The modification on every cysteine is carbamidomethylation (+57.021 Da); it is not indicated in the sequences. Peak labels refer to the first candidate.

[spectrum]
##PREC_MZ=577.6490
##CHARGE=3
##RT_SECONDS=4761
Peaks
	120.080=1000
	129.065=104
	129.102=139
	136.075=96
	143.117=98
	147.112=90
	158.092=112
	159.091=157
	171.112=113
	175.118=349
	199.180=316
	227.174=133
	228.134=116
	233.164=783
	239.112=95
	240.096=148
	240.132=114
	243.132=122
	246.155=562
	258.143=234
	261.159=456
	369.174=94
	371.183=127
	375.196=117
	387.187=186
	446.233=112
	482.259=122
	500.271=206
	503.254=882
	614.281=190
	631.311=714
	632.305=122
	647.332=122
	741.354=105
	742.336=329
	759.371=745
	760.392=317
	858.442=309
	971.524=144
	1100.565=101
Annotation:
y1+ +R 175.12
y2+ +A 246.16
y3+ +E 375.20
y4+ +A 446.23
y5+ +G 503.25
y6+ +Q 631.31
y7+ +Q 759.37
y8+ +V 858.44
y9+ +L 971.52
y10+ +E 1100.57
b2+ +LF 261.16
y1-NH3+ 158.09
y6-NH3+ 614.28
y7-H2O+ 741.35
y7-H2O++ 371.18
a2+ 233.16
int. GA 129.07
int. GL-CO 143.12
int. GL 171.11
int. VQ 228.13
int. LSG-H2O 240.13
int. LE 243.13
int. LSG 258.14
int. SGLE 387.19
immonium F 120.08
Best candidate: LFLSGLELVQQGAEAR
Reliability: near certain
PTMs: none | Chemical formula: C77H127N21O24 | Theoretical neutral mass: 1729.9363 Da | Mass error: -6.4 ppm | Backbone bonds with an ion: 11 of 15 | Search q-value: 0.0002 | Observed mass: 1729.925 Da

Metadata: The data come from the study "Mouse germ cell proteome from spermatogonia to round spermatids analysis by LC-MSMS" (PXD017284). Organism of origin: Mus musculus. Conditions of this sample: material: male germ cells; fraction: fraction 4. The enzyme used for digestion was trypsin. For these measurements the instrument was Q Exactive HF and fragmentation was done by HCD.